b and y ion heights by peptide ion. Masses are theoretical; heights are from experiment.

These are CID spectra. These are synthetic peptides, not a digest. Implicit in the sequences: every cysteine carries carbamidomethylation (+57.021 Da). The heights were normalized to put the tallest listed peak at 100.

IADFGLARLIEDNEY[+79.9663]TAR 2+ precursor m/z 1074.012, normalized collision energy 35
535.82  3 "b10^2+"
590.23  7 "y4"
595.74  1 "y9^2+"
652.28  1 "y10^2+"
719.28  5 "y5"
730.33  5 "y11^2+"
765.85  3 "y12^2+"
779.40  4 "b14^2+"
822.39  3 "y13^2+"
833.32  59 "y6"
844.47  7 "b8"
850.90  13 "y14^2+"
900.91  6 "b15^2+"
924.44  100 "y15^2+"
948.35  19 "y7"
957.55  12 "b9"
981.95  27 "y16^2+"
1017.47  8 "y17^2+"
1190.47  5 "y9"
1199.68  22 "b11"
1303.56  8 "y10"
1314.71  48 "b12"
1428.75  4 "b13"
1459.66  1 "y11"
1530.69  1 "y12"
1557.79  8 "b14"
1800.82  1 "b15"

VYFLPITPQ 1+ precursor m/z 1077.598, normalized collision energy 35
345.18  6 "y3"
410.21  10 "b3"
523.29  13 "b4"
555.31  65 "y5"
620.34  5 "b5"
668.40  14 "y6"
733.43  11 "b6"
815.47  6 "y7"
834.48  100 "b7"
931.53  4 "b8"

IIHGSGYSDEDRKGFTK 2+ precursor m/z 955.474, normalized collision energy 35
364.23  16 "b3"
395.23  2 "y3"
421.26  2 "b4"
452.25  10 "y4"
508.29  4 "b5"
548.28  1 "y9^2+"
565.31  4 "b6"
580.35  3 "y5"
701.83  1 "y12^2+"
728.37  9 "b7"
729.85  2 "b13^2+"
736.45  53 "y6"
745.35  3 "y13^2+"
758.36  4 "b14^2+"
773.86  18 "y14^2+"
815.40  6 "b8"
831.90  17 "b15^2+"
842.39  100 "y15^2+"
851.47  14 "y7"
882.42  30 "b16^2+"
898.93  12 "y16^2+"
930.43  33 "b9"
980.52  30 "y8"
1059.47  9 "b10"
1095.54  4 "y9"
1174.50  33 "b11"
1182.57  11 "y10"
1330.60  4 "b12"
1345.64  5 "y11"
1402.66  9 "y12"
1458.70  11 "b13"
1489.69  6 "y13"
1515.72  2 "b14"
1546.71  19 "y14"
1662.79  1 "b15"
1683.77  5 "y15"

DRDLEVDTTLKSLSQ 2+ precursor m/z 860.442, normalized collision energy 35
272.14  2 "b2"
347.19  1 "y3"
387.16  10 "b3"
434.22  5 "y4"
472.72  1 "b8^2+"
496.77  2 "y9^2+"
500.25  7 "b4"
523.24  1 "b9^2+"
562.32  25 "y5"
629.29  33 "b5"
643.83  2 "b11^2+"
675.40  13 "y6"
687.35  39 "b12^2+"
728.36  39 "b6"
743.89  32 "b13^2+"
776.45  9 "y7"
787.41  32 "b14^2+"
802.93  80 "y14^2+"
843.38  88 "b7"
877.50  32 "y8"
944.43  21 "b8"
992.53  14 "y9"
1045.48  27 "b9"
1091.59  13 "y10"
1158.56  100 "b10"
1220.64  3 "y11"
1286.66  56 "b11"
1333.72  9 "y12"
1373.69  2 "b12"
1448.75  3 "y13"
1486.77  3 "b13"
1573.81  2 "b14"

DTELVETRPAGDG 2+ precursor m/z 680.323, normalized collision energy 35
217.08  1 "b2"
248.09  1 "y3"
319.12  1 "y4"
346.12  8 "b3"
416.18  71 "y5"
459.21  23 "b4"
507.76  2 "y10^2+"
556.78  2 "b10^2+"
558.28  43 "b5"
572.28  38 "y6"
585.29  3 "b11^2+"
622.81  6 "y12^2+"
642.81  16 "b12^2+"
673.33  11 "y7"
687.32  2 "b6"
788.37  20 "b7"
802.37  79 "y8"
901.44  37 "y9"
944.47  100 "b8"
1014.52  10 "y10"
1112.56  7 "b10"
1143.56  2 "y11"
1169.58  3 "b11"

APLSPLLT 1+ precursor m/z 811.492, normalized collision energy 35
282.18  2 "b3"
369.21  7 "b4"
443.29  40 "y4"
466.27  1 "b5"
530.32  13 "y5"
579.35  19 "b6"
692.43  100 "b7"
740.46  4 "y7"